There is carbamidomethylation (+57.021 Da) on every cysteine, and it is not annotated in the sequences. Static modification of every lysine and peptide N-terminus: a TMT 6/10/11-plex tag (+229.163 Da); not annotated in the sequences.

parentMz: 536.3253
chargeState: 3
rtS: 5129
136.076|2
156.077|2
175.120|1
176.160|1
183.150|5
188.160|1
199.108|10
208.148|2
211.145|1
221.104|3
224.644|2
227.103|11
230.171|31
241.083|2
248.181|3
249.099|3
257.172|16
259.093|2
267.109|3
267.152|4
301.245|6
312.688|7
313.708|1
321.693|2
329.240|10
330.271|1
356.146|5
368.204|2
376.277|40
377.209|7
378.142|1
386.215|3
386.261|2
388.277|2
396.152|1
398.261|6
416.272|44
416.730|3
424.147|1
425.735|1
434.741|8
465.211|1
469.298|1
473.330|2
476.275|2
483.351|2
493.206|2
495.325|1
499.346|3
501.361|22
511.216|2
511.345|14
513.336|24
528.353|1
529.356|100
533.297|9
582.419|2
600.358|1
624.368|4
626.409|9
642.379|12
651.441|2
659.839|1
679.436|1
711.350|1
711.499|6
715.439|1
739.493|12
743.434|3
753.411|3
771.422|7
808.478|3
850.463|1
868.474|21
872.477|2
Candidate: VSIPIPEEHK
Conf.: almost certain
Formula: C68[13C]8H125N15[15N]2O20 | Backbone bonds with an ion: 9 of 9 | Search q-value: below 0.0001 | Source protein: Protein 4.1 (Epb41, Q3UH12) | Species: Mus musculus | Observed mass: 1605.954 Da
Matched peaks:
183.150  int. IP-CO
199.108  int. PE-CO
211.145  int. IP
227.103  int. PE
230.171  intact tag
241.083  int. EE-H2O
249.099  int. EH-H2O
257.172  y2++
259.093  int. EE
267.109  int. EH
301.245  a1
312.688  y3-H2O++
321.693  y3++
329.240  b1
356.146  int. PEE
376.277  y1
377.209  y4-H2O++
378.142  int. EEH-H2O
386.215  y4++
388.277  a2
396.152  int. EEH
398.261  b2-H2O
416.272  b2
425.735  y5-H2O++
434.741  y5++
493.206  int. PEEH
495.325  y2-H2O
501.361  a3
511.345  b3-H2O
513.336  y2
529.356  b3
624.368  y3-H2O
626.409  b4
642.379  y3
711.499  a5
739.493  b5
753.411  y4-H2O
771.422  y4
850.463  y5-H2O
868.474  y5

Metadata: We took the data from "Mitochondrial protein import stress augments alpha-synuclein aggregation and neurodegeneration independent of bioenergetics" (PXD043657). Biological source: Mus musculus. The sample: material: spinal cord, Triton X-100 insoluble fraction; extract: 0.5% Triton X-100 insoluble fraction. Protease used: trypsin. The instrument was Orbitrap Fusion Lumos.